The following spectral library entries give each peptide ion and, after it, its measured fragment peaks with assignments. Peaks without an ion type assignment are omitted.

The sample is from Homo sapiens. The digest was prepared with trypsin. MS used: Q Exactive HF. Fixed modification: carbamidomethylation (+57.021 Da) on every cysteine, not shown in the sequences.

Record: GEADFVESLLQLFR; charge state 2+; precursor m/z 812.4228
120.081; 25 immonium F
159.077; 10 a2
175.119; 14 y1
187.071; 52 b2
258.107; 9 b3
322.184; 7 y2
373.134; 8 b4
435.268; 10 y3
563.328; 12 y4
676.411; 13 y5
876.537; 43 y7
1005.573; 100 y8
1104.638; 63 y9
1251.685; 26 y10
Chance of being right: 99%

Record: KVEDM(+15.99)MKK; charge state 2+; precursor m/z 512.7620
101.108; 2 a1
129.102; 100 y1-18
130.087; 16 y1-17
147.113; 21 y1
211.144; 2 b2-17
275.209; 5 y2
406.248; 2 y3
480.763; 5 parent-64(2+)
489.285; 2 y4-64
503.754; 2 parent-18(2+)
553.281; 3 y4
686.320; 3 b6-64
733.356; 12 y6-64
779.334; 2 y6-18
797.352; 8 y6
814.416; 2 b7-64
832.418; 12 y7-64
878.409; 2 b7
896.418; 10 y7
Chance of being right: 95%

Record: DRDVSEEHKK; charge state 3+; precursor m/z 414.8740
102.055; 27 immonium E
110.072; 42 immonium H
129.103; 100 y1-18
130.086; 13 y1-17
147.112; 11 y1
187.106; 6 internal-VS
262.152; 13 y4-18(2+)
266.163; 12 internal-HK
275.208; 10 y2
387.161; 37 b3
412.266; 10 y3
486.232; 29 b4
548.754; 8 b9(2+)
555.251; 9 b5-18
573.267; 14 b5
702.310; 10 b6
Chance of being right: 99%

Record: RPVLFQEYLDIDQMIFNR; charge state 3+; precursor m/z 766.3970
101.072; 8 immonium Q
102.056; 7 immonium E
120.081; 26 immonium F
136.076; 100 immonium Y
175.119; 22 y1
201.123; 21 internal-LD-28
229.118; 15 internal-LD
244.093; 16 internal-DQ
249.161; 6 internal-YL-28
254.162; 4 b2
262.119; 4 internal-FN
272.134; 7 y2-17
276.134; 6 internal-FQ
277.153; 4 internal-YL
289.162; 16 y2
353.228; 6 b3
371.226; 5 b6(2+)
375.134; 4 internal-DQM
392.180; 13 internal-YLD
419.202; 6 y3-17
435.748; 18 b7(2+)
436.230; 60 y3
466.315; 24 b4
517.277; 7 b8(2+)
549.312; 45 y4
585.391; 5 a5
613.383; 28 b5
631.333; 16 b10(2+)
680.356; 33 y5
741.440; 22 b6
791.378; 19 y6-17
808.412; 52 y6
870.480; 93 b7
923.442; 68 y7
1005.553; 7 a8
1033.552; 45 b8
1036.518; 19 y8
1118.635; 6 a9
1146.622; 9 b9
1151.548; 47 y9
1261.661; 56 b10
1264.630; 8 y10
1427.688; 4 y11
Chance of being right: 99%